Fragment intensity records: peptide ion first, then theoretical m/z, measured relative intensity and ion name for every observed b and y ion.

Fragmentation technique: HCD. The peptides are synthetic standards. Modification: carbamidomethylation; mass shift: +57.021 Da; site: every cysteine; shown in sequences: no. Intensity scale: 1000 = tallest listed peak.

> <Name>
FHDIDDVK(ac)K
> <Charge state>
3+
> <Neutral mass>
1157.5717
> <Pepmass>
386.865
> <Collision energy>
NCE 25
Peak m/z           Relative intensity ion
========================================================
147.113            320                y1
208.647            40                 y3^2+
266.160            40                 y4^2+
285.135            260                b2
314.640            70                 b5^2+
317.218            1000               y2
400.162            500                b3
416.287            280                y3
513.246            320                b4
531.314            500                y4
628.273            200                b5
646.341            110                y5
743.299            350                b6
842.368            30                 b7
$$$$

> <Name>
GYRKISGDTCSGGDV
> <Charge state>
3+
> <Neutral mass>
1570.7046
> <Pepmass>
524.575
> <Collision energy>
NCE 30
Peak m/z           Relative intensity ion
========================================================
118.086            250                y1
233.113            130                y2
377.193            40                 b3
439.230            20                 b8^2+
489.754            30                 b9^2+
505.288            20                 b4
569.769            110                b10^2+
613.285            80                 b11^2+
618.372            50                 b5
641.796            70                 b12^2+
670.307            120                b13^2+
705.404            20                 b6
727.820            1000               b14^2+
877.453            60                 b8
$$$$

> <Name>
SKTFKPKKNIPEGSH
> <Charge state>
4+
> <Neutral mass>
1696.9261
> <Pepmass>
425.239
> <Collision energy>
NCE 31
Peak m/z           Relative intensity ion
========================================================
156.077            440                y1
198.120            60                 b5^3+
216.134            310                b2
243.109            90                 y2
263.616            840                y5^2+
296.676            20                 b5^2+
300.130            300                y3
317.182            70                 b3
320.158            10                 y6^2+
353.882            40                 b9^3+
369.537            50                 y10^3+
391.577            100                b10^3+
412.235            20                 y11^3+
423.927            30                 b11^3+
429.173            300                y4
441.227            30                 y8^2+
461.258            30                 y12^3+
464.250            50                 b4
466.942            20                 b12^3+
473.298            40                 b8^2+
494.940            260                y13^3+
526.226            1000               y5
530.319            140                b9^2+
537.639            20                 y14^3+
553.801            210                y10^2+
586.861            120                b10^2+
592.345            50                 b5
617.849            70                 y11^2+
639.310            20                 y6
753.353            10                 y7
881.448            20                 y8
$$$$

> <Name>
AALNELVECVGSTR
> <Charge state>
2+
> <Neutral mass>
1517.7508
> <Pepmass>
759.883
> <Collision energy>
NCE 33
Peak m/z           Relative intensity ion
========================================================
143.081            90                 b2
175.119            90                 y1
256.166            110                b3
276.167            40                 y2
363.199            90                 y3
370.208            70                 b4
420.220            320                y4
499.251            180                b5
519.289            130                y5
612.335            40                 b6
679.319            370                y6
711.404            10                 b7
808.362            920                y7
907.430            1000               y8
1020.514           650                y9
1149.557           300                y10
1263.600           310                y11
1376.684           40                 y12
$$$$

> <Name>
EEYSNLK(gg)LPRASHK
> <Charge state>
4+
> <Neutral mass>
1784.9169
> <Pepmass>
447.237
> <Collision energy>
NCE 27
Peak m/z           Relative intensity ion
========================================================
147.113            160                y1
259.092            110                b2
284.172            30                 y2
348.201            380                y6^2+
350.877            110                y8^3+
388.572            110                y9^3+
404.743            800                y7^2+
426.586            50                 y10^3+
455.597            220                y11^3+
509.951            270                y12^3+
525.812            1000               y8^2+
582.354            550                y9^2+
639.375            370                y10^2+
682.891            340                y11^2+
695.395            140                y6
808.479            70                 y7
$$$$